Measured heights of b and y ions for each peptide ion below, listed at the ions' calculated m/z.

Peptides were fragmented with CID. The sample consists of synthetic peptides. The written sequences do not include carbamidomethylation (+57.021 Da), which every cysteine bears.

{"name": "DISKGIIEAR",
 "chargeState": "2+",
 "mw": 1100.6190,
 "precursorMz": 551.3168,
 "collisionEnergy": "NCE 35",
 "ms2": {"175.1190": [40, "y1+"], "229.1183": [80, "b2+"], "246.1561": [270, "y2+"], "301.1870": [10, "y5++"], "316.1503": [30, "b3+"], "329.6978": [10, "y6++"], "375.1987": [60, "y3+"], "393.7452": [120, "y7++"], "428.7424": [60, "b8++"], "437.2613": [430, "y8++"], "444.2453": [80, "b4+"], "464.2609": [40, "b9++"], "488.2827": [160, "y4+"], "493.8033": [240, "y9++"], "501.2667": [60, "b5+"], "601.3668": [140, "y5+"], "614.3508": [50, "b6+"], "658.3882": [999, "y6+"], "727.4349": [50, "b7+"], "786.4832": [90, "y7+"], "856.4775": [210, "b8+"], "873.5153": [200, "y8+"], "927.5146": [20, "b9+"]}}

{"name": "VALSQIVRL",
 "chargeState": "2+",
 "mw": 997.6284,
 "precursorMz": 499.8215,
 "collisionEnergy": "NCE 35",
 "ms2": {"171.1128": [100, "b2+"], "284.1969": [80, "b3+"], "288.2030": [400, "y2+"], "314.7107": [30, "y5++"], "371.2289": [60, "b4+"], "387.2714": [350, "y3+"], "414.7687": [320, "y7++"], "434.2742": [999, "b8++"], "450.2873": [20, "y8++"], "612.3715": [140, "b6+"], "628.4141": [160, "y5+"], "711.4399": [200, "b7+"], "715.4461": [330, "y6+"], "828.5302": [240, "y7+"], "867.5411": [70, "b8+"], "899.5673": [30, "y8+"]}}

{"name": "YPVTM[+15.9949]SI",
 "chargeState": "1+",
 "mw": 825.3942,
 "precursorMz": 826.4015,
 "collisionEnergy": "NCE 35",
 "ms2": {"261.1234": [100, "b2+"], "360.1918": [430, "b3+"], "366.1693": [90, "y3+"], "461.2395": [529, "b4+"], "467.2170": [999, "y4+"], "566.2854": [100, "y5+"], "608.2748": [829, "b5+"], "663.3382": [589, "y6+"], "695.3069": [829, "b6+"]}}

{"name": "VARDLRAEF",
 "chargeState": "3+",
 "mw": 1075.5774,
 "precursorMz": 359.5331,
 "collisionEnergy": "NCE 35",
 "ms2": {"166.0863": [120, "y1+"], "391.7352": [40, "b7++"], "442.2408": [30, "b4+"], "453.7432": [60, "y7++"], "456.2565": [999, "b8++"], "489.2618": [230, "y8++"]}}

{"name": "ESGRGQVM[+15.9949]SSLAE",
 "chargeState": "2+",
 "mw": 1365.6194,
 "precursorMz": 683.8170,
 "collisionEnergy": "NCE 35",
 "ms2": {"219.0975": [91, "y2+"], "332.1816": [30, "y3+"], "419.2137": [30, "y4+"], "430.2045": [30, "b4+"], "487.2259": [30, "b5+"], "506.2457": [91, "y5+"], "518.2299": [61, "b10++"], "574.7719": [409, "b11++"], "575.7797": [166, "y11++"], "610.2904": [999, "b12++"], "615.2845": [45, "b6+"], "619.2957": [30, "y12++"], "653.2811": [182, "y6+"], "714.3529": [121, "b7+"], "752.3495": [45, "y7+"], "861.3883": [136, "b8+"], "937.4295": [15, "y9+"], "948.4203": [45, "b9+"], "1035.4524": [91, "b10+"], "1148.5365": [166, "b11+"], "1150.5521": [45, "y11+"], "1219.5736": [15, "b12+"]}}

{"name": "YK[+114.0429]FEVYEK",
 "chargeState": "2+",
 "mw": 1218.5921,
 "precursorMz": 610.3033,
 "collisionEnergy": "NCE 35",
 "ms2": {"276.1554": [40, "y2+"], "406.2085": [170, "b2+"], "407.7027": [20, "y6++"], "439.2187": [170, "y3+"], "528.7717": [140, "y7++"], "538.2871": [140, "y4+"], "553.2769": [220, "b3+"], "667.3297": [120, "y5+"], "682.3195": [40, "b4+"], "781.3879": [100, "b5+"], "814.3981": [999, "y6+"], "944.4512": [70, "b6+"], "1056.5360": [40, "y7+"], "1073.4939": [100, "b7+"]}}